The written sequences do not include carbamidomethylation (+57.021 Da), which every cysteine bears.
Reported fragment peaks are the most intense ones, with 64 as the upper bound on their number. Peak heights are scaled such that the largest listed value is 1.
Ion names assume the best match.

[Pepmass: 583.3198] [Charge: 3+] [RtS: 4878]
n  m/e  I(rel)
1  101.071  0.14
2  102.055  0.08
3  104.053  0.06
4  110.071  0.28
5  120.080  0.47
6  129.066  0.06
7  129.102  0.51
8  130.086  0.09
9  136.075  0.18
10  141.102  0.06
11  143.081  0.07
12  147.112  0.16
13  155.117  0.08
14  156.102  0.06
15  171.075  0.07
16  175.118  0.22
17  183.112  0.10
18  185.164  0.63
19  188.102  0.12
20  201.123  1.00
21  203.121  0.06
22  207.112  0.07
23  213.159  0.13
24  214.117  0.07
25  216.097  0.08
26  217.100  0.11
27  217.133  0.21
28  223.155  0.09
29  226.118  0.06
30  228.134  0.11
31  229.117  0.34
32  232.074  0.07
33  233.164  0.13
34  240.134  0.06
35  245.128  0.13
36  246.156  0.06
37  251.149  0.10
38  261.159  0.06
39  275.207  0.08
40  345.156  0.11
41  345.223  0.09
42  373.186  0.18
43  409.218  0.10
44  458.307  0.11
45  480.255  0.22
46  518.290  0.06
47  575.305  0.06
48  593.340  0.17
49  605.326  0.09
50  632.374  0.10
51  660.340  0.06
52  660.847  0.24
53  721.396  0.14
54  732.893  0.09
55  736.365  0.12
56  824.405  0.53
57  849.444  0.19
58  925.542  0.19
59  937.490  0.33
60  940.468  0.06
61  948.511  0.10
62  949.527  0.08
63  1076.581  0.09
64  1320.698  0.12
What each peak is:
- 185.164: a2
- 129.102: y1-H2O
- 120.080: immonium F
- 660.847: y11^2+
- 849.444: y7
- 373.186: int(PFQ)
- 147.112: y1
- 101.071: immonium Q
- 213.159: b2
- 736.365: y6
- 1320.698: y11
- 948.511: y8
- 605.326: y5
- 1076.581: y9
- 130.086: y1-NH3
- 275.207: y2
- 102.055: immonium E
- 104.053: immonium M
Call: IVNTPFQVLMNSEKK [near certain, 99%]
Modifications: none
Precursor mass error: +2.1 ppm
Cleavages seen: 9 of 14
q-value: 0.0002
Taxon: Mus musculus
Order not fixed by the main ion series: I1-V2, N3-T4, P5-F6, N11-E13

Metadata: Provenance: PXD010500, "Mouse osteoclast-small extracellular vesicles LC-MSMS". The sample analysed here came from Mus musculus. Proteomic profiling of small extracellular vesicles secreted by maturing osteoclasts differentiated from the mouse RAW264.7 cell line with RANKL and M-CSF. A single run of the vesicle fraction was analyzed to catalogue vesicle proteins. Sample conditions: strain: RAW264.7; material: small extracellular vesicles from maturing osteoclasts; treatment: RANKL 100 ng/mL and M-CSF 10 ng/mL; medium: alpha-MEM with 10% FBS; extract: 100,000 g pellet, tryptic digest. Digestion was done with trypsin. Recorded on Q Exactive.